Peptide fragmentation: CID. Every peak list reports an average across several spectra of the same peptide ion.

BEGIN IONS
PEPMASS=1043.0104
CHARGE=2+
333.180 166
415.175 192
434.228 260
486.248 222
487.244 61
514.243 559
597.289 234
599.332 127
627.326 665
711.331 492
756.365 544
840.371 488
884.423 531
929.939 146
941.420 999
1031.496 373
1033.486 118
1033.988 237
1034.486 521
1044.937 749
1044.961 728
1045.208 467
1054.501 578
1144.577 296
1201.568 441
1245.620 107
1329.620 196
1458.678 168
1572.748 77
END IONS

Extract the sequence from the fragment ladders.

Taking the precursor at m/z 1043.0104 with its charge of 2+, we get a neutral mass of 2084.006 Da.

y series, read from the C-terminus, starting from water plus a proton (19.018):
y 333.180: +314.162 = maybe K + W; order not shown
y 434.228: +101.048 = T
y 597.289: +163.061 = Y
y 711.331: +114.042 = N
y 840.371: +129.040 = E
y 941.420: +101.049 = T
y 1054.501: +113.081 = L/I
y 1201.568: +147.067 = F
y 1329.620: +128.052 = Q
y 1458.678: +129.058 = E
MH+ - last y ion: 626.34 = a stretch that the mass alone does not identify

b series (read from the N-terminus; start 1.007, a proton):
b 415.175: +414.168 = a stretch that the mass alone does not identify
b 514.243: +99.068 = V
b 627.326: +113.083 = L/I
b 756.365: +129.039 = E
b 884.423: +128.058 = Q
b 1031.496: +147.073 = F
b 1144.577: +113.081 = L/I
b 1245.620: +101.043 = T

The steps fix {414.168}VLEQFLTENYT{314.162}, where a mass stands for residues that they leave open. Leu and Ile weigh the same, so both are written L.

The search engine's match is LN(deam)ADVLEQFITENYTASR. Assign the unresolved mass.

- LN(deam)AD: calculated 414.175, observed 414.168
- ASR: calculated 314.170, observed 314.162
The peptide's calculated mass is 2084.006 Da.

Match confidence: firm
Fragment matches: y3 (333.180) | y4 (434.228) | y5 (597.289) | y6 (711.331) | y7 (840.371) | y8 (941.420) | y9 (1054.501) | y10 (1201.568) | y11 (1329.620) | y12 (1458.678) | b4 (415.175) | b5 (514.243) | b6 (627.326) | b7 (756.365) | b8 (884.423) | b9 (1031.496) | b10 (1144.577) | b11 (1245.620) | a5 (486.248) | a6 (599.332) | prec-H2O^2+ (1033.988) | prec-NH3^2+ (1034.486) | a5 M+1 (487.244)